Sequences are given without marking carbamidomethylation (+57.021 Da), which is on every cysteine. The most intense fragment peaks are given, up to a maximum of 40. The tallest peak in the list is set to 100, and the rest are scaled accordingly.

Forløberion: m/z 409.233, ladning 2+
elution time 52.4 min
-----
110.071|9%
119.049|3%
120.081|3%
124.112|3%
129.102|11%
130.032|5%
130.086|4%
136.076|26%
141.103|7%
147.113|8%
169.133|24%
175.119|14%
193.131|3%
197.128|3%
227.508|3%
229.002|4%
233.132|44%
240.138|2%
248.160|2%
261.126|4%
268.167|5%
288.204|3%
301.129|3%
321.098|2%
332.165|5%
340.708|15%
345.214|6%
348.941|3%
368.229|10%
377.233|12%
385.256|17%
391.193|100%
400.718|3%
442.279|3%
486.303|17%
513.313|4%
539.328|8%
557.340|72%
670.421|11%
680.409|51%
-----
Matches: {"M(ox)IATPIR": "99%"}
Intensity explained: 43%
Species: Saccharomyces cerevisiae
Order not fixed by the main ion series: none
Peak labels: 557.34 y5, 233.13 a2, 385.26 y3, 486.30 y4, 175.12 y1, 377.23 precursor-CH4SO++, 670.42 y6, 368.23 y3-NH3, 539.33 y5-H2O, 332.17 b3, 268.17 b3-CH4SO, 261.13 b2, 400.72 precursor-NH3++, 197.13 b2-CH4SO, 288.20 y2

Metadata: Sample: Saccharomyces cerevisiae. Peptides were produced with trypsin as the protease. Instrument = Orbitrap Exploris 480.